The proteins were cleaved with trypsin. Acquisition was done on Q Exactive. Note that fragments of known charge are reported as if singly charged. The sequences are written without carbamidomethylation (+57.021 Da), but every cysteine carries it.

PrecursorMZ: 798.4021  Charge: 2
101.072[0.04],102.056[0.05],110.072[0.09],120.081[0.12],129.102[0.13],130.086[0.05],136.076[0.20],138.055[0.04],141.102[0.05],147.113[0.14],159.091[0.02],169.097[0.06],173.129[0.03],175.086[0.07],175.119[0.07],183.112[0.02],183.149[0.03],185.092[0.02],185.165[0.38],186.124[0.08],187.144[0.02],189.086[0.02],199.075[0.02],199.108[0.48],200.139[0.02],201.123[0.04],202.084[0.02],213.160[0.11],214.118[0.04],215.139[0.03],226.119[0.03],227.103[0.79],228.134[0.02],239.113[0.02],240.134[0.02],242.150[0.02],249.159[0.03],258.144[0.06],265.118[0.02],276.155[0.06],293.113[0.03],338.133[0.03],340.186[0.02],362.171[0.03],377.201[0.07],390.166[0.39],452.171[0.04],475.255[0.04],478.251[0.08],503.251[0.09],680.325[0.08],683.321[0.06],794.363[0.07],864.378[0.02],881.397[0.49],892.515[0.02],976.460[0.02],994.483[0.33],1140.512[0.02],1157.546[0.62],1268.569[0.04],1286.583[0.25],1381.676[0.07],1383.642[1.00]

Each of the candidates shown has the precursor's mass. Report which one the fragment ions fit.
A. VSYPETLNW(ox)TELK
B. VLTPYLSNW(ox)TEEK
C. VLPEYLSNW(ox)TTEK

C fits best. The matched b and y ions number 1 for A, 4 for B and 12 for C.

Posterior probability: 90%
Peaks accounted for: imm(E) at 102.056 | y_1-H2O at 129.102 | y_1-NH3 at 130.086 | imm(Y) at 136.076 | y_1 at 147.113 | imm(W) at 159.091 | internal-LS-CO at 173.129 | internal-LS-H2O at 183.112 | a_2 at 185.165 | internal-PE-CO at 199.108 | internal-LS at 201.123 | internal-SN at 202.084 | b_2 at 213.160 | internal-PE at 227.103 | y_2-H2O at 258.144 | internal-EY-CO at 265.118 | y_2 at 276.155 | internal-EY at 293.113 | internal-LPE at 340.186 | y_3 at 377.201 | internal-PEY at 390.166 | y_4 at 478.251 | internal-LPEY at 503.251 | y_5 at 680.325 | y_11-H2O(2+) at 683.321 | y_6 at 794.363 | y_7-NH3 at 864.378 | y_7 at 881.397 | y_8 at 994.483 | y_9-NH3 at 1140.512 | y_9 at 1157.546 | y_10-H2O at 1268.569 | y_10 at 1286.583 | y_11 at 1383.642